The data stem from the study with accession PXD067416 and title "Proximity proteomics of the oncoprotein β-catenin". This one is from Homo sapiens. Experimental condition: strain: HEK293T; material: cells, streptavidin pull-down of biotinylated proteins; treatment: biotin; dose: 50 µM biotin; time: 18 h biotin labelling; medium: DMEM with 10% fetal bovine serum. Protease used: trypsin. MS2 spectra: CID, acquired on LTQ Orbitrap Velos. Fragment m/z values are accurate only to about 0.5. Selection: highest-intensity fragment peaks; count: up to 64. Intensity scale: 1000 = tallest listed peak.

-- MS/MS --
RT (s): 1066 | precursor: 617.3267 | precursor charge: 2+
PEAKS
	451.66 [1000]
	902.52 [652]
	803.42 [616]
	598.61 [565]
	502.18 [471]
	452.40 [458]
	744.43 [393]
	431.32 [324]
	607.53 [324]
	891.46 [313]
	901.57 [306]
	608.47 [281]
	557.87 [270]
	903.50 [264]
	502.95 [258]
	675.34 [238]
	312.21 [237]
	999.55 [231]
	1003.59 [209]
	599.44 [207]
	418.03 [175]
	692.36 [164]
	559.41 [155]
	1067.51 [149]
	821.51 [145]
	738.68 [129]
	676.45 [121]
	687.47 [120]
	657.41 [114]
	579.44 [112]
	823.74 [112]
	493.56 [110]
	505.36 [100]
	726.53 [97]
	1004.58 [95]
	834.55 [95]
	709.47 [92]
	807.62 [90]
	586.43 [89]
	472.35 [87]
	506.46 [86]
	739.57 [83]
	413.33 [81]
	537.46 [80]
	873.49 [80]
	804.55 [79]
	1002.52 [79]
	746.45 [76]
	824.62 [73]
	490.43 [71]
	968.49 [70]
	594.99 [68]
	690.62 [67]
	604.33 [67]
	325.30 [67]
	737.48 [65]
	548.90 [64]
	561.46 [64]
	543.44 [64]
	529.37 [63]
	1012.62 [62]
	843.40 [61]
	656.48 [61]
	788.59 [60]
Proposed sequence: AASIFGGAKPVDT (confidence 0.99)
Modifications: none; Formula: C55H88N14O18; Calculated monoisotopic mass: 1232.6401 Da; Precursor mass error: -1.0 ppm; Explained intensity: 28%; Backbone bonds with an ion: 8 of 12; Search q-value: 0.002; Species: Homo sapiens; Measured neutral mass: 1232.639 Da; Termini: one end was not made by the enzyme; Residues whose order the peaks leave open: A1-S3, P10-V11, D12-T13
Peak assignments:
ion	m/z
b4-18	325.30
y4	431.32
b5-18	472.35
b5	490.43
b6-18	529.37
y5	559.41
b7	604.33
b8-18	657.41
b8	675.34
b8 13C	676.45
y7	687.47
y8	744.43
b9	803.42
b9 13C	804.55
y9-18	873.49
y9	891.46
b11	999.55
y10	1004.58